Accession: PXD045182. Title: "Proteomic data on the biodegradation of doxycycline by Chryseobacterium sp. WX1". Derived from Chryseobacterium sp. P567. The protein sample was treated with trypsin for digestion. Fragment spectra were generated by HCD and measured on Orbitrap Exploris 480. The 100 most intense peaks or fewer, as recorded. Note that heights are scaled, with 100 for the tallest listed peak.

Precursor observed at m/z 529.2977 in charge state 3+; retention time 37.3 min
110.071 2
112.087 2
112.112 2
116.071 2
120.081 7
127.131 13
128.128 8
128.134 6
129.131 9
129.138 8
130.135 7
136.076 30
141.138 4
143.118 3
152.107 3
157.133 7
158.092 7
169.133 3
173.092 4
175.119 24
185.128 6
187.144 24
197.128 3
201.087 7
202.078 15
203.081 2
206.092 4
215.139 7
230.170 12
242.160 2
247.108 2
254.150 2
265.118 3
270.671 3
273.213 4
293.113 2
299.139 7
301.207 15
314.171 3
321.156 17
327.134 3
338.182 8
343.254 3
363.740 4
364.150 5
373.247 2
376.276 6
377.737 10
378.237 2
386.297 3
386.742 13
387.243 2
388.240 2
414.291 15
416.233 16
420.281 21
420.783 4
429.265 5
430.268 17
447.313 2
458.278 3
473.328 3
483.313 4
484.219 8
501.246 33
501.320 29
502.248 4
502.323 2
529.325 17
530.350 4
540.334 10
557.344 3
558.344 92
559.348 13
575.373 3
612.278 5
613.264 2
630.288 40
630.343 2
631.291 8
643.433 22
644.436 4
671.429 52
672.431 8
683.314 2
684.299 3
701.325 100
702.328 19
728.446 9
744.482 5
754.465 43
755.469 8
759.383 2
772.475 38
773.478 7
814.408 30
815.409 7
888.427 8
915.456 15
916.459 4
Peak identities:
  175.119 y1 +R
  338.182 y2 +Y
  501.246 y3 +Y
  630.288 y4 +E
  701.325 y5 +A
  814.408 y6 +L
  915.456 y7 +T
  301.207 b1 +[+229.1629]-A
  414.291 b2 +L
  501.320 b3 +S
  558.344 b4 +G
  671.429 b5 +L
  772.475 b6 +T
  158.092 y1-17
  321.156 y2-17
  484.219 y3-17
  612.278 y4-18
  613.264 y4-17
  683.314 y5-18
  684.299 y5-17
  483.313 b3-18
  540.334 b4-18
  754.465 b6-18
  273.213 a1
  386.297 a2
  473.328 a3
  530.350 a4
  643.433 a5
  744.482 a6
  157.133 int(LA-28)
  173.092 int(AE-28)
  185.128 int(LA)
  187.144 int(LT-28)
  197.128 int(LT-18)
  201.087 int(AE)
  215.139 int(LT)
  265.118 int(EY-28)
  293.113 int(EY)
  299.139 int(YY-28)
  314.171 int(LAE)
  327.134 int(YY)
  364.150 int(AEY)
  112.087 immonium R-17
  136.076 immonium Y
  230.170 intact tag
  127.131 reporter ion
  128.128 reporter ion
  128.134 reporter ion
  129.131 reporter ion
  129.138 reporter ion
  130.135 reporter ion
  502.248 y3+i
  502.323 b3+i
  559.348 b4+i
  631.291 y4+i
  644.436 a5+i
  672.431 b5+i
  702.328 y5+i
  755.469 b6-18+i
  773.478 b6+i
  815.409 y6+i
  916.459 y7+i
Interpretation: [+229.1629]-ALSGLTLAEYYR [near certain]
Chemical formula: C70[13C]4H117N16[15N]O21
Theoretical neutral mass: 1584.8714 Da
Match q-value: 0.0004
Termini: one end was not made by the enzyme
Stretches of unproven order: none